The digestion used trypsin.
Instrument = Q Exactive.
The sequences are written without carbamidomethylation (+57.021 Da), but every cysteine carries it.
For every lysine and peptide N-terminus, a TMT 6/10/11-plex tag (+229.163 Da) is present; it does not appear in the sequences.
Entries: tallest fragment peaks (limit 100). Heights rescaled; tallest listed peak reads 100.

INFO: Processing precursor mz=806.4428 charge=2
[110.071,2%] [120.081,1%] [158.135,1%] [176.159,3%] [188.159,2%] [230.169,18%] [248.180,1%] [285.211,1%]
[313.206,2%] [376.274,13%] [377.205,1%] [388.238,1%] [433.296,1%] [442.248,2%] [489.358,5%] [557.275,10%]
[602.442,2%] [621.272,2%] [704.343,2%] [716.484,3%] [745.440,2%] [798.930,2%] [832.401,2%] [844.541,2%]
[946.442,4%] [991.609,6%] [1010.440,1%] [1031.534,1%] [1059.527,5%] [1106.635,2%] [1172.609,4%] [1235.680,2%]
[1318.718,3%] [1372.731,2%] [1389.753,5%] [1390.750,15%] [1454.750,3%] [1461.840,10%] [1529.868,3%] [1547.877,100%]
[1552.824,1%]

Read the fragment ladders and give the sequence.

The precursor, m/z 806.4428 with charge state 2+, has neutral mass 1610.871 Da.

From a start of water plus a proton (19.018), the y ions read from the C-terminal end:
y1 376.274: +357.256 = K(+229.16)
y2 489.358: +113.084 = L/I
y3 602.442: +113.084 = L/I
y4 716.484: +114.042 = N
y5 844.541: +128.057 = Q
y6 991.609: +147.068 = F
y7 1106.635: +115.026 = D
y8 1235.680: +129.045 = E
Final y -> MH+: 376.20 = M(+15.99) with the terminal +229.16

b-ion series, N-terminus onward, starting at 1.007 (a proton):
b1 377.205: +376.198 = M(+15.99) with the terminal +229.16
b3 621.272: +244.067 = tentatively D + E, order unknown
b? 1010.440: +389.168 = an open gap
From the last b ion to the whole peptide (MH+, less water): 583.43 = an open gap

So the match is M(+15.99)EDFQNLLK, and its mass works out to 1610.874 Da. Caveat: nothing in these steps tells L from I.

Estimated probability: 99%
Peak annotations: imm. F = 120.081, intact tag = 230.169, y1 = 376.274, b1 = 377.205, b2-CH4SO = 442.248, y2 = 489.358, b3-CH4SO = 557.275, y3 = 602.442, b3 = 621.272, b4-CH4SO = 704.343, y4 = 716.484, b5-CH4SO = 832.401, y5 = 844.541, b6-CH4SO = 946.442, y6 = 991.609, b6 = 1010.440, b7-CH4SO = 1059.527, y7 = 1106.635, b8-CH4SO = 1172.609, y8 = 1235.680